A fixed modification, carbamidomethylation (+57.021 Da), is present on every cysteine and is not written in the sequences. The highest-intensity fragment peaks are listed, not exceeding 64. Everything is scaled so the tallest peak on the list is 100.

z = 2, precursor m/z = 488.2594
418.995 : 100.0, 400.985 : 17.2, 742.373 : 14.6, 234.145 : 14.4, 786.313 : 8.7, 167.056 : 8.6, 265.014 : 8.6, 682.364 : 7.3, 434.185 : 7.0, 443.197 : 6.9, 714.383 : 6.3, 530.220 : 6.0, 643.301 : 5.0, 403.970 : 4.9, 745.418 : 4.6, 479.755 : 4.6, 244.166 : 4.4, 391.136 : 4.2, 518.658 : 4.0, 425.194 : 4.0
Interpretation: ERDELVSK (confidence 90%)
Theoretical neutral mass: 974.5033 Da; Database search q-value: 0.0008; From protein: Uncharacterized protein aq_900 (aq_900, O67048); Location: 104-111; Species: Aquifex aeolicus
Fragment matches: y2 = 234.145 | b4 = 530.220 | b5 = 643.301 | b6 = 742.373 | a6 = 714.383 | precursor-NH3(2+) = 479.755

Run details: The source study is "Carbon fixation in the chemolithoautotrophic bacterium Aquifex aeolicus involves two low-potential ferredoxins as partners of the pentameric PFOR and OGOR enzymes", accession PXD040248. The biological source of the sample is Aquifex aeolicus. Sample conditions: strain: VF5; material: cells; medium: SME mineral medium with thiosulfate under H2/CO2; time: late exponential phase; extract: total protein extract (5% SDS), S-Trap digestion. The digest was prepared with trypsin. MS/MS on Q Exactive, fragmentation by HCD.